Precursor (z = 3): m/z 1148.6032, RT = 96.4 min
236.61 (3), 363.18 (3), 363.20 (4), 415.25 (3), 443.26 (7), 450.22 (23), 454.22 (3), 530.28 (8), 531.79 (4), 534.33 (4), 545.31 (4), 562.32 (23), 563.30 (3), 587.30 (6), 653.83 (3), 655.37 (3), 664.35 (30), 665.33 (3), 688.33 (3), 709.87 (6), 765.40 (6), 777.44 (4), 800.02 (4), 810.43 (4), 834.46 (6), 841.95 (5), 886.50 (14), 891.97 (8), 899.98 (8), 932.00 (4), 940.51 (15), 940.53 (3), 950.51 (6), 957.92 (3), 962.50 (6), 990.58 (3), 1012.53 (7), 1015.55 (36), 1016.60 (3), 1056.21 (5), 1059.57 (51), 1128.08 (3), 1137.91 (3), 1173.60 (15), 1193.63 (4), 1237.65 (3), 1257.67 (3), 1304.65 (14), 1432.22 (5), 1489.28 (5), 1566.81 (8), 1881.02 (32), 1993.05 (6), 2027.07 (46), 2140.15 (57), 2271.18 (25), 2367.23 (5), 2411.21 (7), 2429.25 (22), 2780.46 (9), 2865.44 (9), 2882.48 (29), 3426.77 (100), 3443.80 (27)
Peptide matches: {"IFSLTPNLEPLSQSGITVEIMNPQGITISSEK": 0.90}
Modified residues: none; Calculated mass: 3442.7905 Da; Precursor neutral mass: 3442.788 Da
Explained peaks: 363.18 y3 | 415.25 internal ITIS | 443.26 b4-H2O | 450.22 y4 | 530.28 y10 2+ | 562.32 b5 | 563.30 y5 | 587.30 y11 2+ | 664.35 y6 | 777.44 y7 | 834.46 y8 | 886.50 b8 | 962.50 y9 | 1015.55 b9 | 1059.57 y10 | 1173.60 y11 | 1304.65 y12 | 1566.81 b15-H2O | 1881.02 b18-NH3 | 2027.07 b19 | 2140.15 b20 | 2271.18 b21 | 2367.23 b22-H2O | 2411.21 y23-H2O | 2429.25 y23 | 2780.46 b26 | 2865.44 y27-NH3 | 2882.48 y27 | 3443.80 parent

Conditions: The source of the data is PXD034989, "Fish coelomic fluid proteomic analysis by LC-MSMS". Cleavage enzyme: trypsin. Spectra were acquired on timsTOF Pro.